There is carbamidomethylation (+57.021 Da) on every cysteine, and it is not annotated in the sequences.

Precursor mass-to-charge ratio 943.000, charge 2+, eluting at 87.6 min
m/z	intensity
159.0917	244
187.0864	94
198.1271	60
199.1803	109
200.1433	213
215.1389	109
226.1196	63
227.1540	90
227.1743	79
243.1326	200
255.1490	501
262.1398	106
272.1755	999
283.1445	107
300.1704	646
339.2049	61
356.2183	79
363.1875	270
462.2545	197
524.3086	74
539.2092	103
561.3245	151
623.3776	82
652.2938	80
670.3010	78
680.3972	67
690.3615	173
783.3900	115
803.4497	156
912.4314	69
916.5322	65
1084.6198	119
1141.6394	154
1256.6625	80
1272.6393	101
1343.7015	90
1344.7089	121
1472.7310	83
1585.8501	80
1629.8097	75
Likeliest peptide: WLIESDGPALLEVVTDK [0.99]
Calculated monoisotopic mass: 1883.9880 Da | Matched intensity: 71% | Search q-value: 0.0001 | Protein's organism: Madurella mycetomatis
Fragment annotation: 159.0917 (Imm-W), 199.1803 (internal LI-CO), 215.1389 (internal IE-CO), 226.1196 (internal GPA), 227.1743 (internal LI), 243.1326 (internal IE), 262.1398 (y2), 272.1755 (a2), 300.1704 (b2), 356.2183 (internal LIE), 363.1875 (y3), 462.2545 (y4), 524.3086 (internal PALLE), 561.3245 (y5), 623.3776 (internal PALLEV), 690.3615 (y6), 803.4497 (y7), 916.5322 (y8), 1084.6198 (y10), 1141.6394 (y11), 1256.6625 (y12), 1343.7015 (y13), 1344.7089 (y13+i), 1472.7310 (y14), 1585.8501 (y15)

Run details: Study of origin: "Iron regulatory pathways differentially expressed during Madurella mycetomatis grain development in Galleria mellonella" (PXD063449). Biological source: Madurella mycetomatis. Sample conditions: strain: MM55; material: mycelia; treatment: iron limitation; time: 7 days; medium: iron-deplete yeast nitrogen base with glucose and glutamine, pH 6.5; extract: SDS lysate, FASP tryptic digest. Digestion of the proteins employed trypsin. Fragment spectra were generated by HCD and measured on Q Exactive.